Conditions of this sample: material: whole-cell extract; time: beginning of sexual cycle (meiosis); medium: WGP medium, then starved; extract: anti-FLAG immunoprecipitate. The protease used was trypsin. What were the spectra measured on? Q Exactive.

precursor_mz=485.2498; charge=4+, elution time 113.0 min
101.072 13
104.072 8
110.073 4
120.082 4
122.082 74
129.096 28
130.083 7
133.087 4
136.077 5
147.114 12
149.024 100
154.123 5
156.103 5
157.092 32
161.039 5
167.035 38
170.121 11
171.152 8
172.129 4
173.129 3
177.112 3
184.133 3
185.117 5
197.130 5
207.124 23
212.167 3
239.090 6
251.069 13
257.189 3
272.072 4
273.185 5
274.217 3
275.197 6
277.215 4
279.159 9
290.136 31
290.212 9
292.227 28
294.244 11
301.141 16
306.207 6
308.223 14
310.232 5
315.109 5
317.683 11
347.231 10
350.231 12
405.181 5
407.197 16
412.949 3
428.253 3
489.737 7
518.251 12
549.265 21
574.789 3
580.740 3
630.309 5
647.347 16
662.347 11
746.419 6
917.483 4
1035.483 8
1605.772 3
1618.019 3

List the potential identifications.
- SFKDAIQIGCEVYHSLK (99%)

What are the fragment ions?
[(549.265, "b5+"), (647.347, "y5+"), (147.114, "y1+"), (518.251, "y9++"), (662.347, "b6+"), (347.231, "y3+"), (1035.483, "y9+"), (489.737, "y8++"), (746.419, "y6+"), (136.077, "immonium Y"), (630.309, "y11-NH3++"), (120.082, "immonium F"), (110.073, "immonium H"), (574.789, "y10++")]

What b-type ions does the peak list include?
b5 and b6.

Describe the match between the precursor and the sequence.
Calculation gives m/z 485.2502, hence an error of -0.8 ppm.